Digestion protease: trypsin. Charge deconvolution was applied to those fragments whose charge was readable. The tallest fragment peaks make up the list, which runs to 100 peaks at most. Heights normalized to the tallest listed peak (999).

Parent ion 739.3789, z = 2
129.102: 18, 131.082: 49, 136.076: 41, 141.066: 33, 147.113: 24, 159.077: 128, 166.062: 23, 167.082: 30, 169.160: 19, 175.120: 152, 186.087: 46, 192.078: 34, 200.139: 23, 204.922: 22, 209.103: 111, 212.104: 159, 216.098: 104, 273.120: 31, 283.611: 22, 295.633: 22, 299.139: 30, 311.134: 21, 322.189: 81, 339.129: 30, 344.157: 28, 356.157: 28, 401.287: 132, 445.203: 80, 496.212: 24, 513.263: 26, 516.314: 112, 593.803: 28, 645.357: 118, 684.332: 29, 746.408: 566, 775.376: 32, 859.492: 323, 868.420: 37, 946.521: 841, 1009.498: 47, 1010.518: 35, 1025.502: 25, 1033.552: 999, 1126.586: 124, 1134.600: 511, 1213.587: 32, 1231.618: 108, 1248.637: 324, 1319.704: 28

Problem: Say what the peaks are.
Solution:
y1 175.120
y3 401.287
y4 516.314
y5 645.357
y6 746.408
y7 859.492
y8 946.521
y9 1033.552
y10 1134.600
y11 1248.637
b2 159.077
b4 344.157
b5 445.203
y11-NH3 1231.618
b2-H2O 141.066
b3-H2O 212.104
a2 131.082
internal AN 186.087
internal NT 216.098
internal SAN 273.120

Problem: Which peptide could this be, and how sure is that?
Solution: {"ASANTSSLTEDLIR": "99%"}

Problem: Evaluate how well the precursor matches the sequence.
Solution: By calculation the m/z is 739.3783, which means an error of +0.8 ppm.